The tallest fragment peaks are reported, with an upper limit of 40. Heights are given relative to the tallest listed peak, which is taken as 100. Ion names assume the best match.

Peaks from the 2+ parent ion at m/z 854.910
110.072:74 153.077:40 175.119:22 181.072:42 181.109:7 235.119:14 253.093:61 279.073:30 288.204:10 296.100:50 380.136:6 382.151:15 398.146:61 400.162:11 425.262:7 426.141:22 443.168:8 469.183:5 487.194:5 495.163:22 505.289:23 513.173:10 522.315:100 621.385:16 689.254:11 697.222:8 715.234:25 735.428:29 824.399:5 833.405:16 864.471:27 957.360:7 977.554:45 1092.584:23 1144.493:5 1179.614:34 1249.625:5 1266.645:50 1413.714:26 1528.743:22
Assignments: y_1 = 175.119; y_2 = 288.204; y_3 = 425.262; y_4 = 522.315; y_5 = 621.385; y_6 = 735.428; y_7 = 864.471; y_8 = 977.554; y_9 = 1092.584; y_10 = 1179.614; y_11 = 1266.645; y_12 = 1413.714; y_13 = 1528.743; b_1 = 181.072; b_2 = 296.100; b_3 = 443.168; y_4-NH3 = 505.289; y_11-NH3 = 1249.625; a_1 = 153.077; internal PH = 235.119; immonium H = 110.072
Best candidate: (carb)-HDFSSDLENVPHLR 0.99
Calculated mass: 1707.7965 Da; Explained intensity: 67%; Backbone bonds with an ion: 13 of 13; Protein match: Prolargin (PRELP, P51888); Position in protein: 340-353; Residues the ladder does not order: none

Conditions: The sample originates from Homo sapiens. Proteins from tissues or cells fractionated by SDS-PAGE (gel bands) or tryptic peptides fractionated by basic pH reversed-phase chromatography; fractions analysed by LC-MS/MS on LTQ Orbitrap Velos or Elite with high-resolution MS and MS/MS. Sample conditions: clinical group: histologically normal; time: adult; material: esophagus; extract: basic reversed-phase peptide fractionation; method: basic reversed-phase fractionation, LTQ Orbitrap Velos; fraction: 02. The spectra were recorded with HCD fragmentation.